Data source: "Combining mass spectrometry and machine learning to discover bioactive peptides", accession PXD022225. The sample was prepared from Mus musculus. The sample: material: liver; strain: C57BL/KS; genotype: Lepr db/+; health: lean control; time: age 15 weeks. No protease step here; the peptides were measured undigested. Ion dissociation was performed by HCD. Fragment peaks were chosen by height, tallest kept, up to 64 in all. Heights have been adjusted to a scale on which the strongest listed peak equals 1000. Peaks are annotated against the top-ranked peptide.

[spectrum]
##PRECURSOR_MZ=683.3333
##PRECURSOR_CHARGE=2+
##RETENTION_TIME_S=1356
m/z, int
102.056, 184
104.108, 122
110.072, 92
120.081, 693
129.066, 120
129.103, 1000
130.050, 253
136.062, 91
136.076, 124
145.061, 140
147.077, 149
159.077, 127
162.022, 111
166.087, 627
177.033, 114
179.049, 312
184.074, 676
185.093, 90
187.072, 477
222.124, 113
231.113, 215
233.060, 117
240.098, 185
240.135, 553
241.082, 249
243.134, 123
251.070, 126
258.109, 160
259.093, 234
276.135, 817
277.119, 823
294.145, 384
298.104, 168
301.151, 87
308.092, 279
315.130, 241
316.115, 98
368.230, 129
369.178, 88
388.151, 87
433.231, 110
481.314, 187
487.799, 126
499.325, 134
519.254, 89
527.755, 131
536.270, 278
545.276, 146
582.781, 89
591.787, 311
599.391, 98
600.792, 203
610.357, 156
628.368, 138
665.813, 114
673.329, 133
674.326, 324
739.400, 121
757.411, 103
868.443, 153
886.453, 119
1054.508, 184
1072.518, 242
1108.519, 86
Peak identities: y(2)-NH3 277.119, y(2)-H2O 276.135, Imm-F 120.081, y(1) 166.087, b(2)-H2O 240.135, int. EG 187.072, y(2) 294.145, precursor-H2O++ 674.326, b(10)-H2O++ 591.787, int. EE-H2O 241.082, b(9) 1072.518, int. GEQ 315.130, int. EE 259.093, b(10)++ 600.792, b(4)-H2O 481.314, int. EQ-H2O 240.098, b(9)-H2O 1054.508, a(1) 102.056, int. EEG-H2O 298.104, int. EQ 258.109, b(5)-H2O 610.357, b(7)-H2O 868.443, b(5) 628.368, b(4) 499.325, b(9)-H2O++ 527.755, b(3)-H2O 368.230, int. EG-CO 159.077, int. LE 243.134, b(6)-H2O 739.400, b(7) 886.453, b(6) 757.411, int. EEG 316.115, y(9) 1108.519
Candidate peptides:
  EKKLEEEGEQF - firm, 99%
Molecular formula: C59H92N14O23; Theoretical neutral mass: 1364.6460 Da; Precursor error: +4.4 ppm; Matched intensity: 61%; Backbone bonds with an ion: 7 of 10; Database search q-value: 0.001; Protein match: Sterol carrier protein 2 (Scp2, P32020); Residues: 441-451; Residues the ladder does not order: E1-K2, K3-L4, G8-E9